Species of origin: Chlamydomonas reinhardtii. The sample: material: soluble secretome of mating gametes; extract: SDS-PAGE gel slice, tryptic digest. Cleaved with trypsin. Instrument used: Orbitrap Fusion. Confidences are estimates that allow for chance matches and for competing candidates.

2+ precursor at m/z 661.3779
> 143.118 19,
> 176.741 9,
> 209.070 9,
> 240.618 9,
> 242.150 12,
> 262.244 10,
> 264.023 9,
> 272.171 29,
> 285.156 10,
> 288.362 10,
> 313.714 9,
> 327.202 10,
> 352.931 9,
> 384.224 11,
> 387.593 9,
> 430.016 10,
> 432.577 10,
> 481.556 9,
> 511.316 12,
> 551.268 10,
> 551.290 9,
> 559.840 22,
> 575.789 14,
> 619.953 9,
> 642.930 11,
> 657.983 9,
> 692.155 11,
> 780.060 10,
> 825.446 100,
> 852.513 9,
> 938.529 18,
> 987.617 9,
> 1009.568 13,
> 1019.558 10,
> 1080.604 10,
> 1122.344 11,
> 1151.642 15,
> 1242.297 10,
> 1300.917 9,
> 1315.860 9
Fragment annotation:
mz,ion
272.171,y2 +PR
825.446,y7
938.529,y8 +L
1009.568,y9 +A
1080.604,y10 +A
1151.642,y11 +A
242.150,b3 +AVA
384.224,b5 +AA
143.118,a2
327.202,int. AAAL
Match: AVAAALPVVEEPR (confidence 99%)
Elemental formula: C59H100N16O18
Calculated monoisotopic mass: 1320.7402 Da
Error: +0.8 ppm
Taxon: Chlamydomonas reinhardtii
Precursor neutral mass: 1320.741 Da